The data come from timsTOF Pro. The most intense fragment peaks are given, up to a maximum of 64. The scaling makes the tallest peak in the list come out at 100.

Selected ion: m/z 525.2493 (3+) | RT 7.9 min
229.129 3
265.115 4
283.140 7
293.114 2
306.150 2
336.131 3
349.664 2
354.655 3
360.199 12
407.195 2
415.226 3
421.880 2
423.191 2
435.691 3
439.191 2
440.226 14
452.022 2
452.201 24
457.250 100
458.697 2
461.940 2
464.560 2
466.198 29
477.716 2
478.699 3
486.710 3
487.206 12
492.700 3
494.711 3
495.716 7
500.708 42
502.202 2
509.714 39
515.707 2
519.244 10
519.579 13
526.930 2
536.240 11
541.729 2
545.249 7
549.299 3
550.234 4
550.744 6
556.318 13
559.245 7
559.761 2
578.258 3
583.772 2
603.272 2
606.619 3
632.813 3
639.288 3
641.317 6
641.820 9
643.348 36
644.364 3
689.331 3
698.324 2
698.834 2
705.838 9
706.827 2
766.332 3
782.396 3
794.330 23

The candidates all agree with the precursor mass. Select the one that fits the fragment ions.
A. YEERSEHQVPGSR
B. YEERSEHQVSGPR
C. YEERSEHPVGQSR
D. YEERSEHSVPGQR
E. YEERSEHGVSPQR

The answer is D. Totals of matched b and y ions: 7 for A, 7 for B, 7 for C, 13 for D and 8 for E.

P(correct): 0.99
Ions assigned: 360.199 y3 | 457.250 y4 | 229.129 y4(2+) | 556.318 y5 | 643.348 y6 | 641.317 y11(2+) | 705.838 y12(2+) | 293.114 b2 | 578.258 b4 | 794.330 b6 | 466.198 b7(2+) | 509.714 b8(2+) | 559.245 b9(2+) | 440.226 y4-NH3 | 500.708 b8-H2O(2+) | 265.115 a2 | 766.332 a6 | 519.244 parent-H2O(3+) | 519.579 parent-NH3(3+) | 283.140 internal PGQ | 641.820 y11(2+) isotope